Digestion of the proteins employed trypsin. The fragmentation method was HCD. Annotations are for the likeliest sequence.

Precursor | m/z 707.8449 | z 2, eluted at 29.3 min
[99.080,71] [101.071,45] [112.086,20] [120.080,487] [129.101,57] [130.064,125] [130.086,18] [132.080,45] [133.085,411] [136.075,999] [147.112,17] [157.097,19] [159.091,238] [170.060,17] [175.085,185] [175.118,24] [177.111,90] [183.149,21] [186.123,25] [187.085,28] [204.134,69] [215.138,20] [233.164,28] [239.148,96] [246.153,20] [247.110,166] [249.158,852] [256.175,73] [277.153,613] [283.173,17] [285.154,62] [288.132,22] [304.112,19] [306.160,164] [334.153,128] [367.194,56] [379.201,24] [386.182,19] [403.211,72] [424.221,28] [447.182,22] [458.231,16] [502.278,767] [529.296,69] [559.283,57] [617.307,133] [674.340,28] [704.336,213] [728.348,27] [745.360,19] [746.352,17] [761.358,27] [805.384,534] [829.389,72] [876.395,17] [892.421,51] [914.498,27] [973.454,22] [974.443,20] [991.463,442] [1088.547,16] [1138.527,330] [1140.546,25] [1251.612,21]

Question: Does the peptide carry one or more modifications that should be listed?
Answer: Negative.

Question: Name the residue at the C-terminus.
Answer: It is methionine (M).

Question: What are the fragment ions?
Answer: 247.11: y2 +PM, 403.21: y3 +R, 502.28: y4 +V, 617.31: y5 +D, 704.34: y6 +S, 805.38: y7 +T, 991.46: y8 +W, 1138.53: y9 +F, 1251.61: y10 +L, 277.15: b2 +YL, 424.22: b3 +F, 386.18: y3-NH3, 973.45: y8-H2O, 974.44: y8-NH3, 249.16: a2, 256.18: internal VR, 288.13: internal WT, 304.11: internal TSD, 306.16: internal FW-CO, 334.15: internal FW, 458.23: internal SDVR, 112.09: imm. R-NH3, 120.08: imm. F, 136.08: imm. Y, 159.09: imm. W

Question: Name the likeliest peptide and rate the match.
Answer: YLFWTSDVRPM [99%]

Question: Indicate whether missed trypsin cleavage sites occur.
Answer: No site was missed.

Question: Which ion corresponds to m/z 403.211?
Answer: The m/z 403.211 peak is y3, meaning the last 3 residues (RPM), charge 1+.

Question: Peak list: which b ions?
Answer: b2 and b3.

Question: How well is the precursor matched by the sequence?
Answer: The calculated m/z is 707.8448, so the error is +0.1 ppm.